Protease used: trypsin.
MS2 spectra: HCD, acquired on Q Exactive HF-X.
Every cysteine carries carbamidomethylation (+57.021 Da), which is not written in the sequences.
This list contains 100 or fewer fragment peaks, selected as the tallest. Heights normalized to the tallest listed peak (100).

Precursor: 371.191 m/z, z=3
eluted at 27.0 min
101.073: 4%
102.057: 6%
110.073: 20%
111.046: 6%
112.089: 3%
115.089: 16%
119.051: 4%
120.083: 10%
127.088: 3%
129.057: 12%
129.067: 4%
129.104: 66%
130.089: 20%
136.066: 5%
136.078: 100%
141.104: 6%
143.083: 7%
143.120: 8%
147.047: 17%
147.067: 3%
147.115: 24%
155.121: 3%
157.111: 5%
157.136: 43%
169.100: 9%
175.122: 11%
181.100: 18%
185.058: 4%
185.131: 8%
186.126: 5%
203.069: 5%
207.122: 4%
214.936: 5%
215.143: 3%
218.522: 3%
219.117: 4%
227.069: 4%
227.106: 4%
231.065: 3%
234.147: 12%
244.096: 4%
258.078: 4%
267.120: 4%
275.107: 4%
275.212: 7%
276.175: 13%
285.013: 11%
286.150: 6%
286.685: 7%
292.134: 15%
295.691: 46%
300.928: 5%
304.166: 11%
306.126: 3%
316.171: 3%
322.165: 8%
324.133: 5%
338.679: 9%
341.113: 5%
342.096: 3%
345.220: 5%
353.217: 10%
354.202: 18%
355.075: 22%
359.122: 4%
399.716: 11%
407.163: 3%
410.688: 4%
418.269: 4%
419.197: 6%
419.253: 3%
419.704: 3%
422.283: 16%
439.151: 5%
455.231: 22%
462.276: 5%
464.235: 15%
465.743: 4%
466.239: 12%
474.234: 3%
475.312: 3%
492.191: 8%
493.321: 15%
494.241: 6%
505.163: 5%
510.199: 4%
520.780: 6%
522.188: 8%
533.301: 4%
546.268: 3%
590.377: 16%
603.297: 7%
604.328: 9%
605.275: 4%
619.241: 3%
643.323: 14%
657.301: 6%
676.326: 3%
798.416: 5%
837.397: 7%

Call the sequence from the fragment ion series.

The 3+ precursor ion, m/z 371.191, has neutral mass 1110.551 Da.

From the C-terminus, the y series, with water plus one proton (19.018) as its origin:
y1 147.115: +128.097 = K
y2 275.212: +128.097 = K
y3 422.283: +147.071 = F
y4 493.321: +71.038 = A
y5 590.377: +97.056 = P
From the final y ion to the full peptide (MH+): 521.18 = an unread stretch

b ladder, read from the N-terminal end, beginning with a proton (1.007):
b2 292.134: +291.127 = possibly Q + Y (order not shown)
b3 407.163: +115.029 = D
b4 522.188: +115.025 = D
b5 619.241: +97.053 = P

Result: <gap 291.127>DDPAFKK, incomplete where a mass is shown.

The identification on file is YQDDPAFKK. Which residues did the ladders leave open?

291.127: YQ, 291.122 by calculation
Calculated mass 1110.535 Da; observed 1110.551 Da.

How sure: 0.99
Identified fragments:
- 101.073: imm. Q
- 120.083: imm. F
- 129.104: y1-H2O
- 130.089: y1-NH3
- 136.078: imm. Y
- 147.115: y1
- 275.107: b2-NH3
- 275.212: y2
- 292.134: b2
- 295.691: y5^2
- 316.171: internal PAF
- 407.163: b3
- 422.283: y3
- 465.743: y8-H2O^2
- 466.239: y8-NH3^2
- 475.312: y4-H2O
- 493.321: y4
- 505.163: b4-NH3
- 522.188: b4
- 590.377: y5
- 619.241: b5